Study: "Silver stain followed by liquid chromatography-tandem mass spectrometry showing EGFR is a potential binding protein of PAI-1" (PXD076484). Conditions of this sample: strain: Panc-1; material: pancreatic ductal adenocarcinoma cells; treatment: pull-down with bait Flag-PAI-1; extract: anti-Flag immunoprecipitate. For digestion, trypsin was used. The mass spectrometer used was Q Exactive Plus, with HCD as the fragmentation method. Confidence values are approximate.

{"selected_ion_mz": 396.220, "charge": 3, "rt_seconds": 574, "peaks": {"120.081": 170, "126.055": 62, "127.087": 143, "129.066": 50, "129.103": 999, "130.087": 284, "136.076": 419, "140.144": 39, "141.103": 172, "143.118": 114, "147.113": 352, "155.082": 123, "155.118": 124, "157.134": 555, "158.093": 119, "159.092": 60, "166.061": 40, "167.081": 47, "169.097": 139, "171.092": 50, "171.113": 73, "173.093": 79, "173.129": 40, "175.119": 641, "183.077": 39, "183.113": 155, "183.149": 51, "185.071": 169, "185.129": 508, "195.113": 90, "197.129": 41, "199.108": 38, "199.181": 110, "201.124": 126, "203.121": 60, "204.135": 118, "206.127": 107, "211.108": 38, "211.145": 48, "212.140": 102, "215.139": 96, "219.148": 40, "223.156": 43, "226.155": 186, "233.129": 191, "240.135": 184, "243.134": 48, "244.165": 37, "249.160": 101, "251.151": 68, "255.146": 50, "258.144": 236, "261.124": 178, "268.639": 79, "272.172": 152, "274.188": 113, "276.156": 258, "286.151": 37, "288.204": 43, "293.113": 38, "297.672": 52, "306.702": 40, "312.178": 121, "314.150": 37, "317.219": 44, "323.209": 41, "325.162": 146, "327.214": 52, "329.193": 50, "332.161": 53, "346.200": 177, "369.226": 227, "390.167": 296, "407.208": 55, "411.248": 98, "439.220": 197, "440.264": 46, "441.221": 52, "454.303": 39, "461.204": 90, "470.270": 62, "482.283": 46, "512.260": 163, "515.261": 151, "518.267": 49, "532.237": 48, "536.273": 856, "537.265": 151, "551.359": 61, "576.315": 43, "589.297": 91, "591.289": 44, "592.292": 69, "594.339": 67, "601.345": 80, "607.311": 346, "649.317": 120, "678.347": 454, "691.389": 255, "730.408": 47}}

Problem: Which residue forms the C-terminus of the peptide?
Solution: Lysine, written K.

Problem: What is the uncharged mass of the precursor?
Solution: Multiplying (m/z − 1.00728) by 3 gives a neutral mass of 1185.638 Da.

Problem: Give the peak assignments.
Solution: y1+ +K at 147.113; y2+ +G at 204.135; y6+ at 649.317; y6++ at 325.162; b2++ +KK at 129.103; b4++ +PP at 226.155; y1-NH3+ at 130.087; b10-NH3++ at 512.260

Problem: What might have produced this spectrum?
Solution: KKPPSSQTEGK
ID confidence: probable

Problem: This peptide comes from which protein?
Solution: Kinesin-like protein KIF25 (KIF25, Q9UIL4), residues 370 to 380.